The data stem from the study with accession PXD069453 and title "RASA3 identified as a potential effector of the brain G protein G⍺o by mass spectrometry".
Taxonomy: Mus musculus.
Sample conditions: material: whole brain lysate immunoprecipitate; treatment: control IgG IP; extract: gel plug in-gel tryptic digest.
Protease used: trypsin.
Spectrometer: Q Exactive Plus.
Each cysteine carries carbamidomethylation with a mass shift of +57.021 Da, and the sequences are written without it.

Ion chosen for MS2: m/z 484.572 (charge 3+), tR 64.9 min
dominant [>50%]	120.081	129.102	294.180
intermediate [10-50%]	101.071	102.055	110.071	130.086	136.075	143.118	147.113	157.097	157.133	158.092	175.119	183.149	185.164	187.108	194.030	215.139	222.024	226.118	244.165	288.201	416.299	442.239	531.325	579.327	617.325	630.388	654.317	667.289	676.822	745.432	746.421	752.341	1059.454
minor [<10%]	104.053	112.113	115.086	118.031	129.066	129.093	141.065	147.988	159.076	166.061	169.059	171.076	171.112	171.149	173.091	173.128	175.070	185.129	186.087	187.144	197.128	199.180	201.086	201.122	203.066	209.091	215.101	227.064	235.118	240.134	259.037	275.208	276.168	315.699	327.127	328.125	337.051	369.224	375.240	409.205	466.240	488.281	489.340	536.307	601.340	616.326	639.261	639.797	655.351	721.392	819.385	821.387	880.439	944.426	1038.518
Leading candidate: VGGAEGTKLDDDFK
Conf.: 0.99
Could also be: none found
PTMs: none
Molecular formula: C62H98N16O24
Matched intensity: 34%
Bonds covered: 9 of 13
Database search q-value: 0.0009
Matched peaks: {"imm. E": 102.055, "imm. F": 120.081, "a2": 129.102, "y1-NH3": 130.086, "y1": 147.113, "b2": 157.097, "internal GGA": 186.087, "y2-H2O": 276.168, "y2": 294.180, "y3": 409.205, "y5": 639.261, "y12-NH3 2+": 639.797, "y13 2+": 676.822, "y6": 752.341, "y7": 880.439, "y9": 1038.518}